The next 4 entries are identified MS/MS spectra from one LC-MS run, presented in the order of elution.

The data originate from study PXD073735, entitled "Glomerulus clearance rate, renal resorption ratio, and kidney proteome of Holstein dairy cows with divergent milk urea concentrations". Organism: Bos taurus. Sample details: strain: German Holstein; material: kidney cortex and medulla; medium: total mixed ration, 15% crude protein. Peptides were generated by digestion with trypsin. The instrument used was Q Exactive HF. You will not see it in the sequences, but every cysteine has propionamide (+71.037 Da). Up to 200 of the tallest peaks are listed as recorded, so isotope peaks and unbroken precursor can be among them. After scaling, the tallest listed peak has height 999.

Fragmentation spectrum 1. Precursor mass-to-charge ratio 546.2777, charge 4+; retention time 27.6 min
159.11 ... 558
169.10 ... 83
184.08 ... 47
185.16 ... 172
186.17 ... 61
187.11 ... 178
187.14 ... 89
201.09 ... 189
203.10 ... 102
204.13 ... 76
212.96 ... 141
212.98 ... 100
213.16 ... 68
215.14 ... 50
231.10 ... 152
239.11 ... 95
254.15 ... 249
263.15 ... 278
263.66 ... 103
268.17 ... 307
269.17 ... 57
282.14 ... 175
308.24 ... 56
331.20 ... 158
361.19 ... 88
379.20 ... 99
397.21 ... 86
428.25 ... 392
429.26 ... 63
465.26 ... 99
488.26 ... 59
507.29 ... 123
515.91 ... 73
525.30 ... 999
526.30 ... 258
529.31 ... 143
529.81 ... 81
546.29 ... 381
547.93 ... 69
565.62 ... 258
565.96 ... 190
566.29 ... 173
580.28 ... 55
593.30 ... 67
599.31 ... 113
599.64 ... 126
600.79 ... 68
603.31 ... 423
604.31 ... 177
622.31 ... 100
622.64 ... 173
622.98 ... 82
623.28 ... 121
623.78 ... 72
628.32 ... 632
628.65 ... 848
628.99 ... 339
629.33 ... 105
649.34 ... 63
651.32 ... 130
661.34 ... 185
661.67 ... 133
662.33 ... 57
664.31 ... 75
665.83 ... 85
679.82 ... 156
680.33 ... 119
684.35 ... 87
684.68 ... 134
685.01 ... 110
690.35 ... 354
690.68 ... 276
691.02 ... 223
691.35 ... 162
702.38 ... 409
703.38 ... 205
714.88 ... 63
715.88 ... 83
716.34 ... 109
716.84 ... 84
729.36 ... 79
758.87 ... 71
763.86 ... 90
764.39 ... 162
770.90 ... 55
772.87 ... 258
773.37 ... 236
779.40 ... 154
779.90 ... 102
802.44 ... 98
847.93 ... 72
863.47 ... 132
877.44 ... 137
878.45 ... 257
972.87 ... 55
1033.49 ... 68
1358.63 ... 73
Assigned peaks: y3 +PSK (331.20); y4 +P (428.25); y5 +P (525.30); y5^2+ (263.15); y9^2+ (465.26); y10^2+ +K (529.31); y13^2+ +NQE (714.88); y14^2+ +E (779.40); y15^2+ +H (847.93); y15^3+ (565.62); y16^3+ +T (599.31); y17^3+ +S (628.32); y18^3+ +V (661.34); y19^3+ +S (690.35); b2 +[Acetyl]-AS (201.09); y5-H2O (507.29); y5-H2O^2+ (254.15); y12-NH3^2+ (649.34); b3-H2O (282.14); int. SV-CO (159.11); int. SV-H2O (169.10); int. SV (187.11); int. TH (239.11); int. PPPS (379.20); y5^2+ M+1 (263.66); y4 M+1 (429.26); y5 M+1 (526.30); y10^2+ M+1 (529.81); y15^3+ M+1 (565.96); y15^3+ M+2 (566.29); y16^3+ M+1 (599.64); y17^3+ M+1 (628.65); y17^3+ M+2 (628.99); y18^3+ M+1 (661.67); y19^3+ M+1 (690.68); y19^3+ M+2 (691.02); y19^3+ M+3 (691.35); y14^2+ M+1 (779.90)
Plausible peptides: {"[Acetyl]-ASVSTHENQEKGPHLPPPSK": "99%"}

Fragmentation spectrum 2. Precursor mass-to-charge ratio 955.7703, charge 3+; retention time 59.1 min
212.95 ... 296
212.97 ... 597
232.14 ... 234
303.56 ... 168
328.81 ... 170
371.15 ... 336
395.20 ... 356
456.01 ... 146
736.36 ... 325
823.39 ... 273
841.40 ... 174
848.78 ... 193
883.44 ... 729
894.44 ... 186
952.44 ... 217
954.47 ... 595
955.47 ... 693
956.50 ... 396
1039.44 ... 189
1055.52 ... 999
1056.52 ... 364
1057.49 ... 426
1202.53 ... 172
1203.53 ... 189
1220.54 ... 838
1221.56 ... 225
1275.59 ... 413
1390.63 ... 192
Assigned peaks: y2 +GR (232.14); y3 +Y (395.20); y6 +NNI (736.36); y7 +F (883.44); y9 +TA (1055.52); y11 +GY (1275.59); y12 +D (1390.63); y15^2+ +PSA (823.39); b8 (841.40); b10 +SE (1057.49); b11 +Y (1220.54); b11-H2O (1202.53); int. PSAD (371.15); y9 M+1 (1056.52); b11-H2O M+1 (1203.53)
Plausible peptides: {"LSTEHSSVSEYPSADGYTAFNNIYGR": "90%"}

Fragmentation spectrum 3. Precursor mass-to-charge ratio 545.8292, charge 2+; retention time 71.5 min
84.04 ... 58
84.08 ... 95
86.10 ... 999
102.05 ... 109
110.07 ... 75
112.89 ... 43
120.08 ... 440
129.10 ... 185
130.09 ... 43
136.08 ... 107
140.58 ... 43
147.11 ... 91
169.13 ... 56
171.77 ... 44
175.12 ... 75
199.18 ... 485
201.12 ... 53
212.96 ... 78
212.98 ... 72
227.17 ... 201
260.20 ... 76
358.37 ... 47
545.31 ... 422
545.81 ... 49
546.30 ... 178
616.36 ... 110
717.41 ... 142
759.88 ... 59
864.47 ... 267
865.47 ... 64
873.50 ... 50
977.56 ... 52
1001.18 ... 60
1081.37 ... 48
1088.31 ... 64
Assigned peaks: y1 +K (147.11); y2 +L (260.20); y5 +LEN (616.36); y7 +FT (864.47); y8 +L (977.56); b2 +LL (227.17); b6 (717.41); y1-H2O (129.10); y1-NH3 (130.09); a2 (199.18); imm(E-H2O) (84.04); imm(K-NH3) (84.08); imm(L/I) (86.10); imm(E) (102.05); imm(F) (120.08); y7 M+1 (865.47)
Plausible peptides: {"LLFTLENLK": "99%"}

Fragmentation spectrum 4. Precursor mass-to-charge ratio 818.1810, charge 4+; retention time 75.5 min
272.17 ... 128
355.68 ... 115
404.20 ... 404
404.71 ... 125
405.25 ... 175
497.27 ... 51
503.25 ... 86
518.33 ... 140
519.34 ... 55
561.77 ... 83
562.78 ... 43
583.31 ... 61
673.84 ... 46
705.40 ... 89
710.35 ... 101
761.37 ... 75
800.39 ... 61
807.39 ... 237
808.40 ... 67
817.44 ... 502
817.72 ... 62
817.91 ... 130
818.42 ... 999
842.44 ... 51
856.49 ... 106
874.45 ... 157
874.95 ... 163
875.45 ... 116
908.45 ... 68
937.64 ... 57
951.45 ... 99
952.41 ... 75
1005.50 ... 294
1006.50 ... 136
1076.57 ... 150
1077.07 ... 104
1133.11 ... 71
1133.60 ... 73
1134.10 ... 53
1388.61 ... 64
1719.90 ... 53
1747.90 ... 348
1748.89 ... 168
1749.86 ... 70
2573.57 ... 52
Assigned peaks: y2 +PR (272.17); y6 (710.35); y6^2+ (355.68); y7 +P (807.39); y7^2+ (404.20); y8 +T (908.45); y9 +P (1005.50); y9^2+ (503.25); y19^3+ (705.40); b15^2+ (761.37); b17 +IL (1747.90); b17^2+ (874.45); b17^3+ (583.31); b21^2+ (1076.57); b22^2+ +I (1133.11); a17 (1719.90); int. LPPP (405.25); int. PPPLI (518.33); y7^2+ M+1 (404.71); int. PPPLI M+1 (519.34); b17^2+ M+1 (874.95); b17^2+ M+2 (875.45); y9 M+1 (1006.50); b21^2+ M+1 (1077.07)
Plausible peptides: {"GGEVTRPSEVSGDLHILPPPLIPTPPPDEPR": "90%"}